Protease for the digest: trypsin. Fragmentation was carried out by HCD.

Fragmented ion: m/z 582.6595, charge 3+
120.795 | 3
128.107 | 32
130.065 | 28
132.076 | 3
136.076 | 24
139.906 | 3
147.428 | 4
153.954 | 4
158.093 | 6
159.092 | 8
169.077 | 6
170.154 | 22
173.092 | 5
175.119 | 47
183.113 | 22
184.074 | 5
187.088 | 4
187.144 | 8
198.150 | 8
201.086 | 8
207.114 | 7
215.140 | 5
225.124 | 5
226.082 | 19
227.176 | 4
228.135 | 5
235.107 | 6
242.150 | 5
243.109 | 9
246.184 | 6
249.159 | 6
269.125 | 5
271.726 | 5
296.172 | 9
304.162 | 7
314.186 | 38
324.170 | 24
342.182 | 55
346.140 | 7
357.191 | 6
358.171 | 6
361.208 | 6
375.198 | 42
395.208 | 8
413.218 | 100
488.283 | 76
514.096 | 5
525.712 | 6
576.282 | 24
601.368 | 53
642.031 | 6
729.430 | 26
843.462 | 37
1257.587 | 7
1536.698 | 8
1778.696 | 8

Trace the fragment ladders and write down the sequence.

From precursor m/z 582.6595 and charge 3+, the neutral mass comes to 1744.957 Da.

y series (read from the C-terminus; start 19.018, water plus a proton):
y1 175.119: +156.101 = R
y2 304.162: +129.043 = E
y3 375.198: +71.036 = A
y4 488.283: +113.085 = L/I
y5 601.368: +113.085 = L/I
y6 729.430: +128.062 = Q
y7 843.462: +114.032 = N
MH+ exceeds the last y ion by 902.50, corresponding to an unresolved gap

b-ion ladder, read starting at the N-terminus, from a single proton (1.007):
b(n) 342.182: +341.175 = an unresolved gap
b(n) 413.218: +71.036 = A
b(n) 576.282: +163.064 = Y

Between the cleavages of b 576.282 and y 843.462, by the precursor mass: 327.23 = an unresolved gap

Partial sequence: [341.175 Da]AY[327.23 Da]NQLLAER. Each L may be isoleucine.

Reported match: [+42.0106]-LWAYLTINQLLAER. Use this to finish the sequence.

- [+42.0106]-LW: calculated 341.174, observed 341.175
- LTI: calculated 327.216, observed 327.23
The peptide's calculated mass is 1744.951 Da.

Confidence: confident
Matched peaks: 175.119 (y1), 304.162 (y2), 375.198 (y3), 488.283 (y4), 601.368 (y5), 729.430 (y6), 843.462 (y7), 342.182 (b2), 413.218 (b3), 576.282 (b4), 158.093 (y1-NH3), 357.191 (y3-H2O), 358.171 (y3-NH3), 324.170 (b2-H2O), 395.208 (b3-H2O), 128.107 (a1), 314.186 (a2), 173.092 (int(AE-CO)), 187.144 (int(LT-CO)), 201.086 (int(AE)), 207.114 (int(AY-CO)), 215.140 (int(LT)), 227.176 (int(LL)), 228.135 (int(IN)), 235.107 (int(AY)), 242.150 (int(QL)), 243.109 (int(NQ)), 136.076 (imm. Y), 159.092 (imm. W)